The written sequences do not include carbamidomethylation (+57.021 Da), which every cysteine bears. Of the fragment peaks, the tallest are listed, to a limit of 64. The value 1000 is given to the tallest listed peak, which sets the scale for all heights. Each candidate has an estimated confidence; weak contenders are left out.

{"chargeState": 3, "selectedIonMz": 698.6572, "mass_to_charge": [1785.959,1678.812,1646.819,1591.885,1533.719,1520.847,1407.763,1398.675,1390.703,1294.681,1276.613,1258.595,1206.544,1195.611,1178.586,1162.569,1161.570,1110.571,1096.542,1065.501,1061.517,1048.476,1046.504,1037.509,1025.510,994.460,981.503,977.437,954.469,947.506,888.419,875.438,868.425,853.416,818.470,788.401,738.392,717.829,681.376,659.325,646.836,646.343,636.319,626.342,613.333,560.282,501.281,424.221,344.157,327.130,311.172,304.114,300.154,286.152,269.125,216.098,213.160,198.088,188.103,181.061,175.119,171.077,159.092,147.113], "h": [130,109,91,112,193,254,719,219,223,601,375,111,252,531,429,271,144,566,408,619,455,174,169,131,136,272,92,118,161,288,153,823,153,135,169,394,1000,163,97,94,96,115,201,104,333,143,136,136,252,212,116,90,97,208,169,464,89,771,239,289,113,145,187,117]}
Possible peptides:
* NTEATSDVNTWSGGHLNYK, 99%
Chemical formula: C89H132N26O33
Monoisotopic mass: 2092.9450 Da
Precursor error: +2.3 ppm
Matched intensity: 28%
Bonds covered: 8 of 18
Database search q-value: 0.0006
Peak identities: 147.113 -> y1, 159.092 -> imm(W), 188.103 -> a2, 198.088 -> b2-H2O, 216.098 -> b2, 304.114 -> internal TSD, 327.130 -> b3-H2O, 424.221 -> y3, 788.401 -> y7, 875.438 -> y8, 1061.517 -> y9, 1162.569 -> y10, 1258.595 -> y11-H2O, 1276.613 -> y11

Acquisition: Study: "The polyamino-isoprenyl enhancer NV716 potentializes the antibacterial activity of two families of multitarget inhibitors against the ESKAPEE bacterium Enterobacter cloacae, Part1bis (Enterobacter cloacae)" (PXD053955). Sample origin: Enterobacter cloacae. Digestion: trypsin. Spectra were acquired on Q Exactive Plus. Where isotope peaks gave a fragment's charge, it was converted to its singly charged m/z.